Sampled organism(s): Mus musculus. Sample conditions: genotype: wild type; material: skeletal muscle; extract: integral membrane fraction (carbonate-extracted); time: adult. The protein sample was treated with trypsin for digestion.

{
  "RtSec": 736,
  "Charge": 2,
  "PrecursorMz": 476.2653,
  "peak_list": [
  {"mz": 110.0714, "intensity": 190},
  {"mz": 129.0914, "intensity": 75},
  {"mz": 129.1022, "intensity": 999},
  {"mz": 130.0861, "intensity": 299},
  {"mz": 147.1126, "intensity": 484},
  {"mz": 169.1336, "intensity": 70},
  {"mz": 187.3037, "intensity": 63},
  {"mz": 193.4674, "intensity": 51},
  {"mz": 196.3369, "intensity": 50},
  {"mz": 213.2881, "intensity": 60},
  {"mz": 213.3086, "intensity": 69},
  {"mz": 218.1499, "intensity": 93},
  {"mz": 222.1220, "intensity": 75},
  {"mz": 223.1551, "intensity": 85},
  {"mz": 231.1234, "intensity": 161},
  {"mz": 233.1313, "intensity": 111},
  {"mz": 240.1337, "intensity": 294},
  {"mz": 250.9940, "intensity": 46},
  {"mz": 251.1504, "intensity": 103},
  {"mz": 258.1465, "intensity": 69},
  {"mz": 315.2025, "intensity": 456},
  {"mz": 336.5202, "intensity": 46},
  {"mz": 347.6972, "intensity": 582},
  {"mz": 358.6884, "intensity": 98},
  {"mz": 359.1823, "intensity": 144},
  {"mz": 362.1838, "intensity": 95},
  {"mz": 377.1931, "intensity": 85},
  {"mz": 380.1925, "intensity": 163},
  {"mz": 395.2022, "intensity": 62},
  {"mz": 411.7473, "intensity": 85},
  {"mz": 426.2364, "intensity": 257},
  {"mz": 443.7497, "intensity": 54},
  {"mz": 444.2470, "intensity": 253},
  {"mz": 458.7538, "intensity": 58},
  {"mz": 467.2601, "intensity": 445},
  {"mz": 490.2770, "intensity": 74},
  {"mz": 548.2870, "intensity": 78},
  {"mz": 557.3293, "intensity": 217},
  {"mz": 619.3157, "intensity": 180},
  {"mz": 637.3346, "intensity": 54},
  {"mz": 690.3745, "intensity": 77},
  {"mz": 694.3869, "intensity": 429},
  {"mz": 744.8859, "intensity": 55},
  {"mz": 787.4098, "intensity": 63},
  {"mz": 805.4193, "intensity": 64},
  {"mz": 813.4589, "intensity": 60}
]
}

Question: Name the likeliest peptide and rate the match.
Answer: EKHIEPAK
Match probability: 0.99

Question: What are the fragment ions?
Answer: y1 (147.1126), y2 (218.1499), y3 (315.2025), y4 (444.2470), y5 (557.3293), y6 (694.3869), y6²⁺ (347.6972), y7²⁺ (411.7473), b2 (258.1465), b3 (395.2022), b5 (637.3346), b7 (805.4193), y1-H2O (129.1022), y1-NH3 (130.0861), y4-H2O (426.2364), b2-H2O (240.1337), b3-H2O (377.1931), b4-H2O (490.2770), b5-H2O (619.3157), b6-H2O²⁺ (358.6884), b6-NH3²⁺ (359.1823), b7-H2O (787.4098), precursor-H2O²⁺ (467.2601), int(HI-CO) (223.1551), int(HI) (251.1504), int(HIE-H2O) (362.1838), int(HIE) (380.1925), imm H (110.0714)